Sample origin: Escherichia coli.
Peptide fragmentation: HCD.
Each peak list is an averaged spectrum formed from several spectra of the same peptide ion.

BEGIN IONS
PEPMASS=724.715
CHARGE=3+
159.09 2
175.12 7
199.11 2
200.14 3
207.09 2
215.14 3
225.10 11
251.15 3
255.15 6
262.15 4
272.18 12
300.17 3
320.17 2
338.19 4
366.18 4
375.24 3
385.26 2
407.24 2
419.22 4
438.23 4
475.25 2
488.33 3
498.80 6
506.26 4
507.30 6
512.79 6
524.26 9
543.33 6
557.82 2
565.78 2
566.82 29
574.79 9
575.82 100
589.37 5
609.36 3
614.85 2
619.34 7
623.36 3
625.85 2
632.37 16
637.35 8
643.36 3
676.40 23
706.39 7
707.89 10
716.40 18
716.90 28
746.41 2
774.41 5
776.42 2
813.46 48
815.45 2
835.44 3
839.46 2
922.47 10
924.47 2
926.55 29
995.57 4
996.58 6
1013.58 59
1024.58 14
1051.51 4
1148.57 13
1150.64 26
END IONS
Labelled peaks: y1 (175.12), y3 (385.26), y5 (543.33), y6 (706.39), y7 (835.44), y8 (922.47), y9 (1051.51), y10 (1148.57), y10^2 (574.79), b9 (1024.58), b9^2 (512.79), b11^2 (625.85), y10-H2O^2 (565.78), a9 (996.58)
Proposed peptide: VSDKRVEPLPESEYSAPLR, 0.90
Elemental formula: C95H154N26O32
Monoisotopic mass: 2171.1222 Da
Bonds covered: 8 of 18
Source protein: Phosphoglycerol transferase I (mdoB, P39401)
Position in protein: 518-536